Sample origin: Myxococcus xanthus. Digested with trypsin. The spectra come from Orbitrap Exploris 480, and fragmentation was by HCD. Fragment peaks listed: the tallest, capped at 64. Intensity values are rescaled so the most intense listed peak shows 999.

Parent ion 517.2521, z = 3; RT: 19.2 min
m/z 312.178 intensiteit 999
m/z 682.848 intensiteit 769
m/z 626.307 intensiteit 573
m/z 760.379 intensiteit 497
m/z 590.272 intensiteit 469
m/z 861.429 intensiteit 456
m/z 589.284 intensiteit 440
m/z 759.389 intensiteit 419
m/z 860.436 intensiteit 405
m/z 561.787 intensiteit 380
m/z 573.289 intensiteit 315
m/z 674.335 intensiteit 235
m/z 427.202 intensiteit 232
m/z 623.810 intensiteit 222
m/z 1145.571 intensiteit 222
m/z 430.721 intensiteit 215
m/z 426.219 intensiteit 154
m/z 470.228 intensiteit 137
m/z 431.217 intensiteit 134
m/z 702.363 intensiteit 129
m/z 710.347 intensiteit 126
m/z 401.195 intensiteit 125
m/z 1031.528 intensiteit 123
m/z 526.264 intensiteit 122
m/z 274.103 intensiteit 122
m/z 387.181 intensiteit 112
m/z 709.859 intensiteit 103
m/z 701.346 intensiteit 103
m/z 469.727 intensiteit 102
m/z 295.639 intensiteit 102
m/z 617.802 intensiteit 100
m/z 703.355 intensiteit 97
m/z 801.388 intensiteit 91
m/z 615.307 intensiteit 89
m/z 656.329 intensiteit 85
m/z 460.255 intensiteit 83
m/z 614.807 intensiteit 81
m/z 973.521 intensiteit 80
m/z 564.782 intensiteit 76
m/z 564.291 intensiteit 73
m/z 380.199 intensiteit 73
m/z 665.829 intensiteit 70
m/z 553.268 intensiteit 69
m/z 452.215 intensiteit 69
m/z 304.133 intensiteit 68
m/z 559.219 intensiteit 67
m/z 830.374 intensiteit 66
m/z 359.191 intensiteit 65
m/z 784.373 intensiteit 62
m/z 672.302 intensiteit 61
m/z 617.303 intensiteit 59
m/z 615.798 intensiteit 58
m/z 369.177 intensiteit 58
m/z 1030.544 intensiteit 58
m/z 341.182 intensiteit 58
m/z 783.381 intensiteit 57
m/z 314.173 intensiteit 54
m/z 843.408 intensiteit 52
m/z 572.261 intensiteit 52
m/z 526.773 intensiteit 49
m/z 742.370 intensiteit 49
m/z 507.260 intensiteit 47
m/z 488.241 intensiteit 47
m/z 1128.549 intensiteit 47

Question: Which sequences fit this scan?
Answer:
  MATTDGLTGLYNHR, probability 99%

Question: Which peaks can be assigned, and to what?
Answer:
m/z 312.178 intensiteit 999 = y2
m/z 682.848 intensiteit 769 = unassigned
m/z 626.307 intensiteit 573 = unassigned
m/z 760.379 intensiteit 497 = unassigned
m/z 590.272 intensiteit 469 = unassigned
m/z 861.429 intensiteit 456 = unassigned
m/z 589.284 intensiteit 440 = y4
m/z 759.389 intensiteit 419 = y6
m/z 860.436 intensiteit 405 = y7
m/z 561.787 intensiteit 380 = unassigned
m/z 573.289 intensiteit 315 = y10^2+
m/z 674.335 intensiteit 235 = y12^2+
m/z 427.202 intensiteit 232 = unassigned
m/z 623.810 intensiteit 222 = y11^2+
m/z 1145.571 intensiteit 222 = y10
m/z 430.721 intensiteit 215 = y7^2+
m/z 426.219 intensiteit 154 = y3
m/z 470.228 intensiteit 137 = unassigned
m/z 431.217 intensiteit 134 = unassigned
m/z 702.363 intensiteit 129 = y5
m/z 710.347 intensiteit 126 = unassigned
m/z 401.195 intensiteit 125 = unassigned
m/z 1031.528 intensiteit 123 = unassigned
m/z 526.264 intensiteit 122 = unassigned
m/z 274.103 intensiteit 122 = internal TDG
m/z 387.181 intensiteit 112 = unassigned
m/z 709.859 intensiteit 103 = y13^2+
m/z 701.346 intensiteit 103 = y13-17^2+
m/z 469.727 intensiteit 102 = unassigned
m/z 295.639 intensiteit 102 = unassigned
m/z 617.802 intensiteit 100 = unassigned
m/z 703.355 intensiteit 97 = unassigned
m/z 801.388 intensiteit 91 = unassigned
m/z 615.307 intensiteit 89 = y11-18^2+ iso1
m/z 656.329 intensiteit 85 = unassigned
m/z 460.255 intensiteit 83 = unassigned
m/z 614.807 intensiteit 81 = y11-18^2+
m/z 973.521 intensiteit 80 = y8
m/z 564.782 intensiteit 76 = unassigned
m/z 564.291 intensiteit 73 = unassigned
m/z 380.199 intensiteit 73 = y6^2+
m/z 665.829 intensiteit 70 = y12-17^2+
m/z 553.268 intensiteit 69 = unassigned
m/z 452.215 intensiteit 69 = unassigned
m/z 304.133 intensiteit 68 = b3
m/z 559.219 intensiteit 67 = b6-18
m/z 830.374 intensiteit 66 = b9-18
m/z 359.191 intensiteit 65 = unassigned
m/z 784.373 intensiteit 62 = unassigned
m/z 672.302 intensiteit 61 = b7-18
m/z 617.303 intensiteit 59 = unassigned
m/z 615.798 intensiteit 58 = unassigned
m/z 369.177 intensiteit 58 = unassigned
m/z 1030.544 intensiteit 58 = y9
m/z 341.182 intensiteit 58 = unassigned
m/z 783.381 intensiteit 57 = unassigned
m/z 314.173 intensiteit 54 = unassigned
m/z 843.408 intensiteit 52 = y7-17
m/z 572.261 intensiteit 52 = y4-17
m/z 526.773 intensiteit 49 = unassigned
m/z 742.370 intensiteit 49 = y6-17
m/z 507.260 intensiteit 47 = y9-17^2+
m/z 488.241 intensiteit 47 = unassigned
m/z 1128.549 intensiteit 47 = y10-17

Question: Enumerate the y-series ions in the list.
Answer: y2, y3, y4, y5, y6, y7, y8, y9, y10, y11, y12 and y13.

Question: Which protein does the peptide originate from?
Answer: diguanylate cyclase (HNV28_36875, A0A7Y4IR32), residues 544 to 557.

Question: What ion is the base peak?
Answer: Peak m/z 312.178 -> y2: the last 2 residues (HR), charge 1+.